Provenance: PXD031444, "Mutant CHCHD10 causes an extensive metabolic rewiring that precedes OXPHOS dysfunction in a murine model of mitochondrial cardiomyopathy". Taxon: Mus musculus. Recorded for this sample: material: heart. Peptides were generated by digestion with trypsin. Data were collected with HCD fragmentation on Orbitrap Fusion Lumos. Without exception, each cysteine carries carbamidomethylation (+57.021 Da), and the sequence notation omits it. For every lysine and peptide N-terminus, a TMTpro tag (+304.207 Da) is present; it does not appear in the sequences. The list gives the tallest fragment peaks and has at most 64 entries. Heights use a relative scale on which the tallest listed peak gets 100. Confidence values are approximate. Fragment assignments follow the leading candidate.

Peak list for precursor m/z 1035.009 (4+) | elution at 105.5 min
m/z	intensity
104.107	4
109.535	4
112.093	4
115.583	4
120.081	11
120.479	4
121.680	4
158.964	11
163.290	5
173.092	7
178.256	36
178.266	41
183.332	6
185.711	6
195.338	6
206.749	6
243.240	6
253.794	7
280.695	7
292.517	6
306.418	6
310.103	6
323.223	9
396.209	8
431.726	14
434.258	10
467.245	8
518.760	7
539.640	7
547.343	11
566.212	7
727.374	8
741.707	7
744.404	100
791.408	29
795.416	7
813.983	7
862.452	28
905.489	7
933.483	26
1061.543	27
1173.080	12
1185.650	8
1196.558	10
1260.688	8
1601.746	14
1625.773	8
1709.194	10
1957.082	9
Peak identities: 744.404 = y6, 1196.558 = y10, 1173.080 = y20²⁺, 434.258 = b1 +E, 547.343 = b2 +I, 791.408 = b4 +ED, 862.452 = b5 +A, 933.483 = b6 +A, 1061.543 = b7 +Q, 727.374 = y6-NH3, 905.489 = a6, 173.092 = internal AT, 120.081 = F immonium
Call: EIEDAAQFATADPEPPLEELGYHIYSSDPPFEVR (90%)
Modified residues: only the fixed ones
Bonds covered: 9 of 33
Protein: Pyruvate dehydrogenase E1 component subunit alpha, somatic form, mitochondrial (Pdha1, P35486)
Neutral mass: 4136.007 Da